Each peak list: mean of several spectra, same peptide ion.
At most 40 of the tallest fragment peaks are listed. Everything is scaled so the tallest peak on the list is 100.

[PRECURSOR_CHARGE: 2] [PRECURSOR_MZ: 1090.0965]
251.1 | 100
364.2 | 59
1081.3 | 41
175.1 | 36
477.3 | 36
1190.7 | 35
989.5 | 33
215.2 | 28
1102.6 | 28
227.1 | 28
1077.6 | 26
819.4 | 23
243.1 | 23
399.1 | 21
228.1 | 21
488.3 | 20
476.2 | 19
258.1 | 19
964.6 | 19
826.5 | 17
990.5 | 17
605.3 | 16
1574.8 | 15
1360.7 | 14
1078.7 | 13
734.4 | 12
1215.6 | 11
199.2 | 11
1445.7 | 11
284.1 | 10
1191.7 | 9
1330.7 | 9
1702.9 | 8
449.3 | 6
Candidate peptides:
- HLILKEDDIIGILETDDVK: almost certain, 99%
Backbone bonds with an ion: 11 of 18
Fragment matches: 251.1 is b2; 364.2 is b3; 449.3 is a4; 476.2 is y4; 477.3 is b4; 605.3 is b5; 734.4 is b6; 819.4 is y7; 964.6 is b8; 989.5 is y9; 990.5 is y9+i; 1077.6 is b9; 1078.7 is b9+i; 1081.3 is precursor-H2O(2+); 1102.6 is y10; 1190.7 is b10; 1191.7 is b10+i; 1215.6 is y11; 1330.7 is y12; 1360.7 is b12; 1445.7 is y13; 1574.8 is y14; 1702.9 is y15

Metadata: The specimen is from Zea mays. Peptide fragmentation: HCD. Fragments were measured at unit resolution, so match them within 0.5 m/z.